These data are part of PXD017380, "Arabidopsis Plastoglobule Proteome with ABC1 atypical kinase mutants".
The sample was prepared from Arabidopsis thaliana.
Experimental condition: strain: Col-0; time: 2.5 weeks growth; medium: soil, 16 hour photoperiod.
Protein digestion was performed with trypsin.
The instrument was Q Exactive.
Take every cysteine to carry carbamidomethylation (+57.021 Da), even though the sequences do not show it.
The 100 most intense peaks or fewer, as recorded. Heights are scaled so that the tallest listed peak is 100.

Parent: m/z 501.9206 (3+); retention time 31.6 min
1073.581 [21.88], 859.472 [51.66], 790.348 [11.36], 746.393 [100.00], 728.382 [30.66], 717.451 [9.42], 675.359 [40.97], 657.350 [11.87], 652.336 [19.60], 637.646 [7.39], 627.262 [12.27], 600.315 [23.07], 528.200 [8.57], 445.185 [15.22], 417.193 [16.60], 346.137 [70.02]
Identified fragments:
746.393 y(6)
859.472 y(7)
675.359 y(5)
1073.581 y(9)
652.336 y(11)++
627.262 b(6)-H2O
528.200 b(5)-H2O
Peptide candidates:
  AETEDVIAGW(+31.99)RPK	speculative
Neutral mass: 1502.740 Da